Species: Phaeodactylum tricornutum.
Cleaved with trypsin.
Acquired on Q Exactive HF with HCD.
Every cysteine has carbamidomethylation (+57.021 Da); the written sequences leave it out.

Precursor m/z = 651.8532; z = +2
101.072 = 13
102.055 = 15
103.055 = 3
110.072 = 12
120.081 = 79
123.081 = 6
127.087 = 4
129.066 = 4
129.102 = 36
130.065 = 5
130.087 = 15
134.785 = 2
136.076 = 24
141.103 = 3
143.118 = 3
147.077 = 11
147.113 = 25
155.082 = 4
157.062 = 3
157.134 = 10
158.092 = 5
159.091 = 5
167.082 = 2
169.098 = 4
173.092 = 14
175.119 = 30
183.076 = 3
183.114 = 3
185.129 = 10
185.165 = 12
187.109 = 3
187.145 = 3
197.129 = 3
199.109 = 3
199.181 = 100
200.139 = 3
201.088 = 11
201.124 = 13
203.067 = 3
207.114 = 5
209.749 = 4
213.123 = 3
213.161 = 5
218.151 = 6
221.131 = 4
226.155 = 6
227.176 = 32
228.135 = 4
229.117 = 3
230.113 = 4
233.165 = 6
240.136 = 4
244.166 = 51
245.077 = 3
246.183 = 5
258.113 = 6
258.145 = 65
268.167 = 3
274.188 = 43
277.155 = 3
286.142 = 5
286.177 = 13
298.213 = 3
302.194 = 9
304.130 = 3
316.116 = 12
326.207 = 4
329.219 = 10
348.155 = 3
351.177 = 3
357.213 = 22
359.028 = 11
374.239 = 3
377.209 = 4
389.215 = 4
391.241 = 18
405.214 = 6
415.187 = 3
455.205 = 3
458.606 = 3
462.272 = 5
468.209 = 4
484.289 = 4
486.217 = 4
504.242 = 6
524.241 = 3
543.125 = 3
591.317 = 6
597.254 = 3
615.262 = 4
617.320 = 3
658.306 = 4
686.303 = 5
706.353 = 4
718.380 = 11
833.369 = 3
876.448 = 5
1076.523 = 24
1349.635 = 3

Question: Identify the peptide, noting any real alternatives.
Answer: IIAEGLDEAFPK
Confidence in the match: 99%

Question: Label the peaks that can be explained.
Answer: 102.055 imm E; 120.081 imm F; 129.102 y1-H2O; 130.087 y1-NH3; 147.113 y1; 199.181 a2; 226.155 y2-H2O; 227.176 b2; 244.166 y2; 286.142 internal-GLD; 298.213 b3; 316.116 internal-DEA; 348.155 internal-EAF; 415.187 internal-EGLD; 462.272 y4; 591.317 y5; 876.448 y8; 1076.523 y10

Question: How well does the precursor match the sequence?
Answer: The calculated m/z is 651.8506, so the error is +3.9 ppm.

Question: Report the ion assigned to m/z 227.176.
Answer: m/z 227.176 is assigned as b2, that is, the first 2 residues (II), charge 1+.

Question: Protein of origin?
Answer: Peptidyl-prolyl cis-trans isomerase (PHATRDRAFT_28730, B7G3B3), residues 46 to 57.

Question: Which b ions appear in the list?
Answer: b2 and b3.